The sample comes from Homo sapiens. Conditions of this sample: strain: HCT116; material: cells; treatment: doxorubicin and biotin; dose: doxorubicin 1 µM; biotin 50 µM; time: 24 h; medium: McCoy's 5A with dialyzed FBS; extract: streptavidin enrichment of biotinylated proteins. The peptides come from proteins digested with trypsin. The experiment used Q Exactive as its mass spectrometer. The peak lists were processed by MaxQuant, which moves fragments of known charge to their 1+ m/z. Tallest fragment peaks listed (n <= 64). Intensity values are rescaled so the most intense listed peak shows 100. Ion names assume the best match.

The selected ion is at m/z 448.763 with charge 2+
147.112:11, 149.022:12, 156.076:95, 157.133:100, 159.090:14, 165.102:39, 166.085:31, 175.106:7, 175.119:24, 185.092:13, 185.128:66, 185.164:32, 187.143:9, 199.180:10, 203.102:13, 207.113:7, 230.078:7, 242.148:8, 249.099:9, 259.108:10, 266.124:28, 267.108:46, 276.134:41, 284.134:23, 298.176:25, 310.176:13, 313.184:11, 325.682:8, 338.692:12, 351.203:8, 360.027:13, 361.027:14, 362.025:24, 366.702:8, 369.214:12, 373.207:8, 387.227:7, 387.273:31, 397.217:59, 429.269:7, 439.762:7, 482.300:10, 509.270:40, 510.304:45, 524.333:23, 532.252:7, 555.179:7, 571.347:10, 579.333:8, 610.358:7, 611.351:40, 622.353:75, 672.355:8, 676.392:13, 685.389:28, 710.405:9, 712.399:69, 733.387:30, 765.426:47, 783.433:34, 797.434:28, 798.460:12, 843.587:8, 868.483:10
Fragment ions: 156.076 = y1 +H | 284.134 = y2 +Q | 397.217 = y3 +L | 510.304 = y4 +I | 611.351 = y5 +T | 712.399 = y6 +T | 783.433 = y7 +A | 185.128 = b2 +LA | 387.227 = b4 +TT | 266.124 = y2-H2O | 267.108 = y2-NH3 | 765.426 = y7-H2O | 369.214 = b4-H2O | 482.300 = b5-H2O | 157.133 = a2 | 439.762 = precursor-H2O++ | 175.106 = int TT-CO | 185.092 = int TT-H2O | 203.102 = int TT | 242.148 = int LQ | 429.269 = int TTIL
Interpretation: LATTILQH [99%]
PTMs: none | Chemical formula: C40H69N11O12 | Bond coverage: 7 of 7 | Protein match: DNA-dependent protein kinase catalytic subunit (PRKDC, P78527) | Location: 1618-1625 | Taxon: Homo sapiens | Measured neutral mass: 895.511 Da | Stretches of unproven order: none